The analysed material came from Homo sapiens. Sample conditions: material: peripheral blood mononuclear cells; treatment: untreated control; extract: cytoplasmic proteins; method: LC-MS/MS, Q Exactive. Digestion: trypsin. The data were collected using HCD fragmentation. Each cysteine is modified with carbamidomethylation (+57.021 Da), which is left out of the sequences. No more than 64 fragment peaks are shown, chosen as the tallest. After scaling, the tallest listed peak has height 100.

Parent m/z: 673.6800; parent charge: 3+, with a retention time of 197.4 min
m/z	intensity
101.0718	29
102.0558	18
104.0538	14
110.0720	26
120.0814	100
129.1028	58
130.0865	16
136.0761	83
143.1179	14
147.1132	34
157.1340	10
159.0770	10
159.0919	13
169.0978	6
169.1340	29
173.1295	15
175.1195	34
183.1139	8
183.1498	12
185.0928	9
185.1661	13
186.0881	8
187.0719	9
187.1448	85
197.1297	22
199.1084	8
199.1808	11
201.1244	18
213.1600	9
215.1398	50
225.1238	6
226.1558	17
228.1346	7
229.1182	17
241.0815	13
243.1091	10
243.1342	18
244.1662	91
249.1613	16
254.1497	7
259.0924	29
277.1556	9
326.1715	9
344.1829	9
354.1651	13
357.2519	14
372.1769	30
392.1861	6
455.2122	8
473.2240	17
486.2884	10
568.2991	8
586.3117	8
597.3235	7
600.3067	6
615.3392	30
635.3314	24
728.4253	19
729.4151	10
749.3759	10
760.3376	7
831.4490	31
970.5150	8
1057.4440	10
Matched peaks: y1 (147.11) | y2 (244.17) | y3 (357.25) | y4 (486.29) | y5 (615.34) | y6 (728.43) | y8 (970.52) | y11^2 (635.33) | b2 (215.14) | b3 (344.18) | b4 (473.22) | b5 (586.31) | b6 (749.38) | y1-H2O (129.10) | y1-NH3 (130.09) | y2-H2O (226.16) | y5-H2O (597.32) | b2-H2O (197.13) | b3-H2O (326.17) | b4-H2O (455.21) | b5-H2O (568.30) | a2 (187.14) | internal DA-CO (159.08) | internal AN (186.09) | internal DA (187.07) | internal LD-CO (201.12) | internal LE-H2O (225.12) | internal LD (229.12) | internal EE-H2O (241.08) | internal NQ (243.11) | internal LE (243.13) | internal LY-CO (249.16) | internal EE (259.09) | internal LY (277.16) | internal LEE-H2O (354.17) | internal LEE (372.18) | internal YLD (392.19) | imm. Q (101.07) | imm. E (102.06) | imm. Y (136.08)
Proposed peptides:
#1 TLEELYLDANQIEELPK via the M+1 peak: 75%
#2 TLEELYLDAN[Deamidated]QIEELPK: 10%
#3 something else: 15%